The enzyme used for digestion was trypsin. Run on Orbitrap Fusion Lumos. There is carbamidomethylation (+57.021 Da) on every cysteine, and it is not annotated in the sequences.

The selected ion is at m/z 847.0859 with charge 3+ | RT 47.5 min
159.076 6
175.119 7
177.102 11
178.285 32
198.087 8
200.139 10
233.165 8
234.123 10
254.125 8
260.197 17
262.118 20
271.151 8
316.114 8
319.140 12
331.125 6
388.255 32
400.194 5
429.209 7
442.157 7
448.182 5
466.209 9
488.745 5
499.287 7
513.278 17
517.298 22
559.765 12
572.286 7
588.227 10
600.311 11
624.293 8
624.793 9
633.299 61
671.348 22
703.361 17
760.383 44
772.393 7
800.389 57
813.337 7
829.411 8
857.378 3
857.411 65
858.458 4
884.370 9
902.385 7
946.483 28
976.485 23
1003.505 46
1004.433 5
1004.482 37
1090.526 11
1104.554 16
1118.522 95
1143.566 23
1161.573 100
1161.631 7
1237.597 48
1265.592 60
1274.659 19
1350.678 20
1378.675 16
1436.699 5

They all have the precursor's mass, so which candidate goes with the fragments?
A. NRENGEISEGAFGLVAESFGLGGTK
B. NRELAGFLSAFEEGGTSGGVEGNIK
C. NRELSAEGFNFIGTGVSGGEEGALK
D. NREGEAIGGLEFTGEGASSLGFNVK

C
Matched b and y ion counts: 3 for A, 4 for B, 24 for C and 3 for D.

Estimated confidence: confident
Peak annotations:
260.197,y2
388.255,y4
517.298,y5
703.361,y7
760.383,y8
946.483,y10
1003.505,y11
1104.554,y12
1161.573,y13
1274.659,y14
271.151,b2
400.194,b3
513.278,b4
600.311,b5
671.348,b6
800.389,b7
857.411,b8
429.209,b8 2+
1004.482,b9
1118.522,b10
559.765,b10 2+
1265.592,b11
633.299,b11 2+
1378.675,b12
499.287,y5-H2O
829.411,y9-H2O
1143.566,y13-H2O
572.286,y13-H2O 2+
254.125,b2-NH3
624.293,b11-H2O 2+
772.393,a7
976.485,a9
1090.526,a10
1237.597,a11
1350.678,a12
159.076,SA internal
234.123,FN-CO internal
262.118,FN internal
316.114,GEE internal
319.140,GFN internal
331.125,SGGE internal
448.182,EGFN internal
466.209,GFNF internal
624.793,b11-H2O 2+ iso1